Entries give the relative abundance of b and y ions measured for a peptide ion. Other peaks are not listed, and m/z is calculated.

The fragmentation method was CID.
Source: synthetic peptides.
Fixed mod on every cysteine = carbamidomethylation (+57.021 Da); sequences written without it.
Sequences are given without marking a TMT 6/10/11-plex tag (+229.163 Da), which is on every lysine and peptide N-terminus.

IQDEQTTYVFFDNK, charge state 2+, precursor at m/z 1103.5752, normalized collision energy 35
{343.254, 15} = b1+
{376.276, 20} = y1+
{471.313, 18} = b2+
{490.319, 90} = y2+
{586.340, 100} = b3+
{605.346, 17} = y3+
{631.835, 2} = y8++
{715.382, 26} = b4+
{746.388, 3} = y10++
{752.414, 31} = y4+
{843.441, 30} = b5+
{899.482, 73} = y5+
{932.452, 13} = y13++
{944.489, 17} = b6+
{998.551, 52} = y6+
{1045.536, 19} = b7+
{1161.614, 27} = y7+
{1208.600, 32} = b8+
{1262.662, 18} = y8+
{1307.668, 57} = b9+
{1363.710, 27} = y9+
{1454.736, 27} = b10+
{1491.768, 11} = y10+
{1601.805, 17} = b11+
{1620.811, 54} = y11+
{1716.832, 75} = b12+
{1735.838, 11} = y12+
{1830.875, 5} = b13+
{1863.896, 16} = y13+

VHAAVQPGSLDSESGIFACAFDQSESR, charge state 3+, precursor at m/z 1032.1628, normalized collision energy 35
{329.239, 3} = b1+
{391.194, 3} = y3+
{418.253, 4} = b6++
{434.693, 5} = y7++
{466.298, 3} = b2+
{470.212, 5} = y8++
{478.226, 8} = y4+
{495.290, 1} = b8++
{537.335, 3} = b3+
{538.806, 4} = b9++
{550.227, 3} = y9++
{585.746, 4} = y10++
{595.348, 3} = b10++
{606.284, 12} = y5+
{608.372, 7} = b4+
{652.862, 6} = b11++
{659.280, 5} = y11++
{696.378, 3} = b12++
{707.440, 12} = b5+
{715.822, 5} = y12++
{721.311, 22} = y6+
{744.333, 5} = y13++
{760.899, 10} = b13++
{787.849, 10} = y14++
{804.415, 12} = b14++
{832.926, 16} = b15++
{835.499, 56} = b6+
{852.370, 6} = y15++
{868.380, 22} = y7+
{889.468, 100} = b16++
{932.552, 5} = b7+
{939.417, 25} = y8+
{953.400, 9} = y17++
{963.002, 53} = b17++
{989.573, 45} = b8+
{998.521, 60} = b18++
{1009.942, 13} = y18++
{1076.605, 3} = b9+
{1078.536, 23} = b19++
{1081.968, 7} = y20++
{1099.447, 29} = y9+
{1114.054, 24} = b20++
{1130.495, 45} = y21++
{1170.484, 27} = y10+
{1187.589, 38} = b21++
{1189.689, 8} = b10+
{1194.524, 5} = y22++
{1245.102, 19} = b22++
{1279.577, 4} = y24++
{1304.716, 6} = b11+
{1309.131, 15} = b23++
{1315.095, 1} = y25++
{1317.553, 52} = y11+
{1352.647, 5} = b24++
{1383.625, 2} = y26++
{1391.748, 3} = b12+
{1417.169, 13} = b25++
{1430.637, 5} = y12+
{1460.685, 18} = b26++
{1487.658, 10} = y13+
{1520.791, 4} = b13+
{1574.690, 9} = y14+
{1607.823, 2} = b14+
{1703.733, 2} = y15+
{1777.928, 5} = b16+
{1790.765, 5} = y16+
{1905.792, 7} = y17+

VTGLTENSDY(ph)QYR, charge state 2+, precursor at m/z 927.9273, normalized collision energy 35
{329.239, 25} = b1+
{338.182, 3} = y2+
{430.286, 14} = b2+
{466.241, 3} = y3+
{487.308, 20} = b3+
{600.392, 32} = b4+
{684.777, 2} = y10++
{701.440, 23} = b5+
{709.271, 100} = y4+
{763.812, 1} = y12++
{824.297, 10} = y5+
{830.482, 41} = b6+
{911.329, 39} = y6+
{944.525, 17} = b7+
{1025.372, 39} = y7+
{1031.557, 9} = b8+
{1146.584, 92} = b9+
{1154.415, 5} = y8+
{1255.463, 32} = y9+
{1368.547, 8} = y10+
{1389.614, 6} = b10+
{1425.568, 20} = y11+
{1517.672, 7} = b11+
{1526.616, 38} = y12+
{1680.736, 13} = b12+

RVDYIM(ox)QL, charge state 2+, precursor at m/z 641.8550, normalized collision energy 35
{407.196, 8} = y3+
{438.761, 17} = b5++
{512.278, 33} = b6++
{576.308, 100} = b7++
{600.367, 75} = b3+
{683.343, 17} = y5+
{763.430, 8} = b4+
{876.514, 25} = b5+
{1023.549, 17} = b6+